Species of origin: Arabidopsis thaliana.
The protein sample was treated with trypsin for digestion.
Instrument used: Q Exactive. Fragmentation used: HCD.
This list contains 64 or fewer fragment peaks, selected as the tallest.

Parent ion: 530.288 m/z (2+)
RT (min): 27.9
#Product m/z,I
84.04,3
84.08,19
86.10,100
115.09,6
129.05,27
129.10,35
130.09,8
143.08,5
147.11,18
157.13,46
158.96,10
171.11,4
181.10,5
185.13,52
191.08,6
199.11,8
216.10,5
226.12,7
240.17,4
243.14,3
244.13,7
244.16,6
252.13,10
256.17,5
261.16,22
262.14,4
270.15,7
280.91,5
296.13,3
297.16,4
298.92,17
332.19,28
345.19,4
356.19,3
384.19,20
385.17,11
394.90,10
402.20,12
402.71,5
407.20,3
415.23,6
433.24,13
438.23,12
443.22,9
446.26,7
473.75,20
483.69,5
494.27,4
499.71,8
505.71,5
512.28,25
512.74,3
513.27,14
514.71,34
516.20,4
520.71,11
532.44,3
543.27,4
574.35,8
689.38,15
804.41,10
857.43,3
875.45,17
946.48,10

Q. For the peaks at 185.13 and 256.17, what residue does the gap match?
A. A residue mass of 71.04, that of alanine (A), matches the observed gap of 71.04.

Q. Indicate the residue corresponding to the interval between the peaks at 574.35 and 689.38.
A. The gap comes to 115.03. The residue that fits is asparagine (N) with deamidation, residue mass 115.03.

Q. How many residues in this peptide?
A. It has 10 residues.

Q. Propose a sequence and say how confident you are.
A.
- IAADN(deam)KLADK (confidence 99%)

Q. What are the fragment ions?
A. 84.08: Imm-K-NH3 | 86.10: Imm-L/I | 115.09: internal-AA-CO | 129.10: y1-H2O | 130.09: y1-NH3 | 143.08: internal-AA | 147.11: y1 | 157.13: a2 | 185.13: b2 | 244.13: y2-H2O | 256.17: b3 | 262.14: y2 | 345.19: y6++ | 402.71: y7++ | 438.23: y8++ | 446.26: y4 | 473.75: y9++ | 574.35: y5 | 689.38: y6 | 804.41: y7 | 857.43: y8-H2O | 875.45: y8 | 946.48: y9